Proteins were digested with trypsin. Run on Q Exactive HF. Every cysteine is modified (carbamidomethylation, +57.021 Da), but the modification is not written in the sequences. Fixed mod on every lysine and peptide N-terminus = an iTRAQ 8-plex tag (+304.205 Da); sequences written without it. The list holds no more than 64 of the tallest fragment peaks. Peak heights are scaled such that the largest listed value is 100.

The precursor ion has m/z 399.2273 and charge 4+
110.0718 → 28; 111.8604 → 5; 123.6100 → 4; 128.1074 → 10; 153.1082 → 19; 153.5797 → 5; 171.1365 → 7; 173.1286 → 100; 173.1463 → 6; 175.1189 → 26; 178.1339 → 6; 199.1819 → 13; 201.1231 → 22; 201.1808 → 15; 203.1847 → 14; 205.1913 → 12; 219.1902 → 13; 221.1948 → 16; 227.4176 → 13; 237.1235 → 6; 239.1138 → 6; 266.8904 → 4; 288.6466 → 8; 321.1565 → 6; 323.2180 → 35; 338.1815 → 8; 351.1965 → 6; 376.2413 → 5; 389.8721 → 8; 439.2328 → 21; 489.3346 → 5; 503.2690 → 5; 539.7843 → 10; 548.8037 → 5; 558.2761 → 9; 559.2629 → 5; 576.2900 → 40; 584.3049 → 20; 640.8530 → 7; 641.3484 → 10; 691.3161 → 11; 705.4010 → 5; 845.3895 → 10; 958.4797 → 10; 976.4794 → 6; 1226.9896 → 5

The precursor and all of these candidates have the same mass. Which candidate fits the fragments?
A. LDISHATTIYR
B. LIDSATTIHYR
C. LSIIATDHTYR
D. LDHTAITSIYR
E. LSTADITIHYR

Best fit: C
The b and y ions that match come to 2 for A, 2 for B, 7 for C, 2 for D and 2 for E.

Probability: 0.99
Peak labels: 576.2900 -> y4+; 110.0718 -> immonium H; 175.1189 -> y1+; 439.2328 -> y3+; 691.3161 -> y5+; 958.4797 -> y8-H2O+; 845.3895 -> y7-H2O+; 558.2761 -> y4-H2O+; 338.1815 -> y2+; 288.6466 -> y4++; 976.4794 -> y8+; 321.1565 -> y2-NH3+; 559.2629 -> y4-NH3+